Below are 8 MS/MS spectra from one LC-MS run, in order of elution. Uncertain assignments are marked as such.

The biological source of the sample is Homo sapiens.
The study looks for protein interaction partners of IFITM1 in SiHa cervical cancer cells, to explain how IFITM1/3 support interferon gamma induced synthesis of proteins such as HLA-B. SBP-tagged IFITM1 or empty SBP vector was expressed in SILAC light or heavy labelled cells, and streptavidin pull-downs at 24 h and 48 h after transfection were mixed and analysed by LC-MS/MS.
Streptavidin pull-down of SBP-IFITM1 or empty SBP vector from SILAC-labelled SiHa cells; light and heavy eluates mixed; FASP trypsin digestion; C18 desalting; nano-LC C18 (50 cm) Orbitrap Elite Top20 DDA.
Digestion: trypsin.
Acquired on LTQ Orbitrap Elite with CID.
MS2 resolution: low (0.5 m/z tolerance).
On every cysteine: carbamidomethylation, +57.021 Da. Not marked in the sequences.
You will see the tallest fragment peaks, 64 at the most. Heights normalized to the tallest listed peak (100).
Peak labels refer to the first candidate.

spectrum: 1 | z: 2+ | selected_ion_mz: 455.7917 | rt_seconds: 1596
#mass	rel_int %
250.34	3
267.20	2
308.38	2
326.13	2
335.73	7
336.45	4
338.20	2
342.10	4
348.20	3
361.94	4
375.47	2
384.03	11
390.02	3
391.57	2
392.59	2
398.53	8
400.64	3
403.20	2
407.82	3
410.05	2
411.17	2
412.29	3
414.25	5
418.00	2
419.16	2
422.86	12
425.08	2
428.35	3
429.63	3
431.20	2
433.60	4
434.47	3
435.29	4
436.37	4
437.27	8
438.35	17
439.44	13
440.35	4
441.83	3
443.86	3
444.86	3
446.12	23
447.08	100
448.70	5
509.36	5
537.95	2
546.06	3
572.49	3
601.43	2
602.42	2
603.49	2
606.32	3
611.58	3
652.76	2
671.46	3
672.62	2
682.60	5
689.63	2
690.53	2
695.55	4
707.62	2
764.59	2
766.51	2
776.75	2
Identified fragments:
250.34: y(2) +PK[Label:13C(6)]
384.03: y(3) +K[Label:13C(6)]
414.25: b(4)
509.36: b(5)-H2O
447.08: p-H2O^2+
Best match: EVANLK[Label:13C(6)]PK[Label:13C(6)] [uncertain, 50%]; alternatively something unlisted [uncertain, 50%]

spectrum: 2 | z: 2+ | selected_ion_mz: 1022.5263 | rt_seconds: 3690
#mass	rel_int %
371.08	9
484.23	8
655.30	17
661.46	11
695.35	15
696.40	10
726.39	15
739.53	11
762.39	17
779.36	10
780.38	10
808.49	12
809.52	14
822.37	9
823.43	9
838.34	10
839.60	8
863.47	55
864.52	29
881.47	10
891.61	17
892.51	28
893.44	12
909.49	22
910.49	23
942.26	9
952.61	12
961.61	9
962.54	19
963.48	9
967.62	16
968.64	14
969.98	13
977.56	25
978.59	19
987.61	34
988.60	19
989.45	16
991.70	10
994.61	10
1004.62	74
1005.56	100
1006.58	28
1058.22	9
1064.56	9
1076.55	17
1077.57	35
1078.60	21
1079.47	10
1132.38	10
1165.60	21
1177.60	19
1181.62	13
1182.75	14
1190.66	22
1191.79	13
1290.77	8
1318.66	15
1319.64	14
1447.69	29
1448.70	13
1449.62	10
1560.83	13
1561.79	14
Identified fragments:
661.46: y(5)
762.39: y(6) +T
863.47: y(7) +T
962.54: y(8) +V
1077.57: y(9) +D
1190.66: y(10) +L
1318.66: y(11) +Q
1447.69: y(12) +E
1560.83: y(13) +I
484.23: b(4)
726.39: b(6) +IE
967.62: b(8) +QL
1181.62: b(10) +DV
1064.56: b(9)-H2O
864.52: y(7) iso1
963.48: y(8) iso1
1078.60: y(9) iso1
1191.79: y(10) iso1
1319.64: y(11) iso1
1448.70: y(12) iso1
1561.79: y(13) iso1
Best match: IQEIIEQLDVTTSEYEK[Label:13C(6)] [secure, 99%]
Modified residues: a heavy SILAC label on K17 | Formula: C83[13C]6H144N20O34

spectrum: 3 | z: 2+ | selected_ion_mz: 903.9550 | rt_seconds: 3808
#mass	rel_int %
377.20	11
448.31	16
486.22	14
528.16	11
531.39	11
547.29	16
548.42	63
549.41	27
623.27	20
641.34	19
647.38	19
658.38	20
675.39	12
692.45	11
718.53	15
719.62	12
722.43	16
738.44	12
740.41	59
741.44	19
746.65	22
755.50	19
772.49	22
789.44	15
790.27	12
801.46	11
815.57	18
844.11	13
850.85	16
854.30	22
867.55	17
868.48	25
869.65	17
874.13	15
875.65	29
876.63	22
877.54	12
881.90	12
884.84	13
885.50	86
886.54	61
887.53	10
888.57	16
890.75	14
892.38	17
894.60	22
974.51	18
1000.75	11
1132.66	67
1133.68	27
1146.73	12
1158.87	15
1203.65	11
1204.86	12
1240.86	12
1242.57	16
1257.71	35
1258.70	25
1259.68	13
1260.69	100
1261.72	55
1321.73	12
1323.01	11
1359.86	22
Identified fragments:
486.22: y(4)
746.65: y(6) +FI
875.65: y(7) +E
974.51: y(8) +V
1132.66: y(10) +GT
1203.65: y(11) +A
1260.69: y(12) +G
1359.86: y(13) +V
448.31: b(4)
547.29: b(5) +V
675.39: b(7) +GA
1321.73: b(13)
658.38: b(7)-NH3
815.57: b(9)-H2O
1133.68: y(10) iso1
1261.72: y(12) iso1
Best match: AVNYVGAGTVEFIMDSK[Label:13C(6)] [secure, 99%]
Modified residues: a heavy SILAC label on K17 | Formula: C74[13C]6H125N19O26S

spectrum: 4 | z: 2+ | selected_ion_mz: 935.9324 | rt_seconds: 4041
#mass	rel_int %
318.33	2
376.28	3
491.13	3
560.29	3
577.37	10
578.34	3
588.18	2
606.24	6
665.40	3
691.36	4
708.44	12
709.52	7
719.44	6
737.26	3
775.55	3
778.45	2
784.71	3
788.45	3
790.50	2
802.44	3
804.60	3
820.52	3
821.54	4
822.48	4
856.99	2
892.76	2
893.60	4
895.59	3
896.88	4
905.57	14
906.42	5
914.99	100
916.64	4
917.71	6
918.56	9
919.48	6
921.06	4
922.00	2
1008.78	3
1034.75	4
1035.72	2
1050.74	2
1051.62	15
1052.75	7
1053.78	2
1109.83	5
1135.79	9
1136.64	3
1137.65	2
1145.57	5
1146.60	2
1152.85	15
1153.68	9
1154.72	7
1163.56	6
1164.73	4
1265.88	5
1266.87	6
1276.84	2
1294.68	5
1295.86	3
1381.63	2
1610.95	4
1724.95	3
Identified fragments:
318.33: y(2) +K[Carbamyl]K
577.37: y(4) +CV
708.44: y(5) +M
821.54: y(6) +I
1051.62: y(8) +DD
1152.85: y(9) +T
376.28: b(3) +FLD
606.24: b(5) +DD
719.44: b(6) +L
820.52: b(7) +T
1163.56: b(10) +DDI
1294.68: b(11) +M
1724.95: b(14) +CVK[Carbamyl]
560.29: y(4)-NH3
804.60: y(6)-NH3
918.56: y(7)-H2O
802.44: b(7)-H2O
1145.57: b(10)-H2O
709.52: y(5) iso1
1052.75: y(8) iso1
1146.60: b(10)-H2O iso1
1153.68: y(9) iso1
1164.73: b(10) iso1
1295.86: b(11) iso1
Best match: FLDDDLTDDIMCVK[Carbamyl]K [probable, 90%]
Modified residues: carbamylation on K14 | Formula: C79H127N19O29S2

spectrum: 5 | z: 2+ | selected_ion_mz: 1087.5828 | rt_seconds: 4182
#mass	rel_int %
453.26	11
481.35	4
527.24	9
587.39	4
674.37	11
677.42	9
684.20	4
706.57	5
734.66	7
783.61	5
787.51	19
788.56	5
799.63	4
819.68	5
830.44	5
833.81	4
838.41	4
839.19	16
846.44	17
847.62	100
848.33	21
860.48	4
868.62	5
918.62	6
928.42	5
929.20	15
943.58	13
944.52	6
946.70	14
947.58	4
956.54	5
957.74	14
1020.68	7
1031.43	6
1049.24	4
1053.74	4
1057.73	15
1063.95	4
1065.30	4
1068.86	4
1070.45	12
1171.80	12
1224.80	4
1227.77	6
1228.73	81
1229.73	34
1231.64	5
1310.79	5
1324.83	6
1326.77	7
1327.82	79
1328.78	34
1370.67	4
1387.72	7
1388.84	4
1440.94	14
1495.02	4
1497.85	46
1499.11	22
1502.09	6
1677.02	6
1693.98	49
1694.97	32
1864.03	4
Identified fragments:
527.24: y(5)
674.37: y(6) +F
787.51: y(7) +L
943.58: y(9) +GV
1057.73: y(10) +N
1171.80: y(11) +N
1228.73: y(12) +G
1327.82: y(13) +V
1440.94: y(14) +I
1497.85: y(15) +G
1693.98: y(17) +PV
929.20: y(18)^2+ +Y
957.74: y(19)^2+ +G
481.35: b(4)
677.42: b(6) +PV
734.66: b(7) +G
847.62: b(8) +I
946.70: b(9) +V
1231.64: b(12) +GNN
1387.72: b(14) +GV
1864.03: b(18)
868.62: y(8)-H2O
1310.79: y(13)-NH3
1677.02: y(17)-NH3
928.42: b(9)-H2O
1370.67: b(14)-NH3
453.26: a(4)
706.57: a(7)
819.68: a(8)
918.62: a(9)
788.56: y(7) iso1
944.52: y(9) iso1
947.58: b(9) iso1
1229.73: y(12) iso1
1328.78: y(13) iso1
1388.84: b(14) iso1
1694.97: y(17) iso1
Best match: IFGYPVGIVGNNGVLFSESAK[Label:13C(6)] [secure, 99%]
Modified residues: a heavy SILAC label on K21 | Formula: C95[13C]6H154N24O29

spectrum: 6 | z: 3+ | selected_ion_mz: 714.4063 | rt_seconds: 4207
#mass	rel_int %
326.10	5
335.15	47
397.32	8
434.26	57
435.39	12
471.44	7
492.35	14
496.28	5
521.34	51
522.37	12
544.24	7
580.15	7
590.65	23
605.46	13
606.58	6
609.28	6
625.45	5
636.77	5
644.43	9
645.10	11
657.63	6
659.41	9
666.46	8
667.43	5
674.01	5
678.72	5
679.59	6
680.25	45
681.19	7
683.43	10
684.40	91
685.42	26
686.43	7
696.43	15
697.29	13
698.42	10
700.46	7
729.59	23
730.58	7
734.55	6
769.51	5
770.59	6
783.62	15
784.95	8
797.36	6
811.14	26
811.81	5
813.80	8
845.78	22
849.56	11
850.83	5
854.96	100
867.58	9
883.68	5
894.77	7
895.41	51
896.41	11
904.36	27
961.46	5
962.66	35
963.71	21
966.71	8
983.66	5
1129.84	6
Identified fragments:
335.15: y(3) +PGR[Label:13C(6)]
434.26: y(4) +V
521.34: y(5) +S
684.40: y(6) +Y
783.62: y(7) +V
983.66: y(9) +EA
590.65: y(11)^2+ +PV
849.56: b(7)
962.66: b(8) +L
580.15: b(10)^2+ +PV
644.43: b(11)^2+ +E
680.25: b(12)^2+ +A
729.59: b(13)^2+ +V
811.14: b(14)^2+ +Y
854.96: b(15)^2+ +S
904.36: b(16)^2+ +V
666.46: y(6)-H2O
492.35: b(4) or y(9)^2+
435.39: y(4) iso1
522.37: y(5) iso1
685.42: y(6) iso1
963.71: b(8) iso1
Best match: DLEK[Label:13C(6)]PFLLPVEAVYSVPGR[Label:13C(6)] [secure, 99%]
Modified residues: a heavy SILAC label on K4 and a heavy SILAC label on R19 | Formula: C88[13C]12H157N23O28

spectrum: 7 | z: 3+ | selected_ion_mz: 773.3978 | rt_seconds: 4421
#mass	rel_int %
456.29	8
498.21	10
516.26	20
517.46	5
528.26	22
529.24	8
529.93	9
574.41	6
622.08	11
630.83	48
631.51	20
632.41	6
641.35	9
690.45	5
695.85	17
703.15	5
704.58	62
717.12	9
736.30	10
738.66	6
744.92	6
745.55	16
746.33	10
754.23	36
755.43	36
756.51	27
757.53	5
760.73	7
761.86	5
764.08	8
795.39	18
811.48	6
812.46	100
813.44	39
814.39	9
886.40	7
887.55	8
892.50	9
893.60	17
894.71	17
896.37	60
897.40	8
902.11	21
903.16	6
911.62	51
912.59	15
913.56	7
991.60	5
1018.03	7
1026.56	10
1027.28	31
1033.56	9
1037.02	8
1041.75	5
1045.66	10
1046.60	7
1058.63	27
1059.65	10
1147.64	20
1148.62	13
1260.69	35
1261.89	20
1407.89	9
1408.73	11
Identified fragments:
528.26: y(4)
641.35: y(5) +L
755.43: y(6) +N
812.46: y(7) +G
911.62: y(8) +V
456.29: y(8)^2+
1058.63: y(9) +F
529.93: y(9)^2+
717.12: y(12)^2+ +FNL
902.11: y(16)^2+
1045.66: y(19)^2+ +GTE
516.26: b(5)
886.40: b(9)
1033.56: b(10) +F
1147.64: b(11) +N
574.41: b(11)^2+
1260.69: b(12) +L
630.83: b(12)^2+
704.58: b(13)^2+ +F
754.23: b(14)^2+ +V
896.37: b(17)^2+ +GNL
1026.56: b(19)^2+ +NF
795.39: y(7)-NH3
498.21: b(5)-H2O
622.08: b(12)-H2O^2+
744.92: b(14)-H2O^2+
529.24: y(4) iso1
813.44: y(7) iso1
912.59: y(8) iso1
1059.65: y(9) iso1
1148.62: b(11) iso1
1261.89: b(12) iso1
Best match: VEGTEPTTAFNLFVGNLNFNK[Label:13C(6)] [secure, 99%]
Modified residues: a heavy SILAC label on K21 | Formula: C99[13C]6H158N26O33

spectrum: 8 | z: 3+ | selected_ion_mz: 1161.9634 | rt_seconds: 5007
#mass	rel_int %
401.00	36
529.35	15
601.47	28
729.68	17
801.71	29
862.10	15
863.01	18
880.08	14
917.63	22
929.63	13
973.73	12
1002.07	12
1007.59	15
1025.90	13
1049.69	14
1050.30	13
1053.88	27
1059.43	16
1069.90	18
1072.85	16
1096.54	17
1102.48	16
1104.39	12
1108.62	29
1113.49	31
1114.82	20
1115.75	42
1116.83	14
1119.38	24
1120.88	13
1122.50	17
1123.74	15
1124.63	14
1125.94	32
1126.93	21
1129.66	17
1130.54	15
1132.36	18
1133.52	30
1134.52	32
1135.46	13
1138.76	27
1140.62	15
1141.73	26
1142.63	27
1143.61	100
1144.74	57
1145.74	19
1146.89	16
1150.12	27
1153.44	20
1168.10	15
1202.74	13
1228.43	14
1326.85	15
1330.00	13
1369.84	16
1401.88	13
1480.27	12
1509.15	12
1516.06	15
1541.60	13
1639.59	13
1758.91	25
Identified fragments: -
Best match: no reliable match